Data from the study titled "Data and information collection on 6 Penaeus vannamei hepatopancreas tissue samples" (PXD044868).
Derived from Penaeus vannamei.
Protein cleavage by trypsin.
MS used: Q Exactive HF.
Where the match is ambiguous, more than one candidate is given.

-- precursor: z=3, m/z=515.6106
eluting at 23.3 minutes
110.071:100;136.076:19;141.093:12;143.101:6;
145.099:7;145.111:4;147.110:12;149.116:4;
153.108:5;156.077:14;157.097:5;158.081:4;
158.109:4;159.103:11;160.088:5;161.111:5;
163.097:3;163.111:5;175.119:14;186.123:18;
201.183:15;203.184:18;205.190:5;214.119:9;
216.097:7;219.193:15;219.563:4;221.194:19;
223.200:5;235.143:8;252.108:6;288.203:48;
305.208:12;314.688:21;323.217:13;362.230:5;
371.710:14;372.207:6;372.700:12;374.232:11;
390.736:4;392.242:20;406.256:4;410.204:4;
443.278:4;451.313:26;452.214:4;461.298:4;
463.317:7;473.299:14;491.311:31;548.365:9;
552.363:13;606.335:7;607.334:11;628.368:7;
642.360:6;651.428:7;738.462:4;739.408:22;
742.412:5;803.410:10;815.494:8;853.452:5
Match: (itraq8)-SVHNPGM(ox)VDIR
Confidence: 99%
Calculated monoisotopic mass: 1543.8084 Da; Error: +1.0 ppm; Bonds covered: 6 of 10; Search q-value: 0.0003; From protein: Uncharacterized protein (C7M84_024192, A0A423U1P7); Measured neutral mass: 1543.810 Da
Matched peaks: [(110.071, "imm. H"), (175.119, "y1"), (288.203, "y2"), (314.688, "b3²⁺"), (371.710, "b4²⁺"), (392.242, "b1"), (463.317, "a2"), (473.299, "b2-H2O"), (491.311, "b2"), (628.368, "b3"), (739.408, "y7-CH4SO"), (742.412, "b4"), (803.410, "y7"), (853.452, "y8-CH4SO")]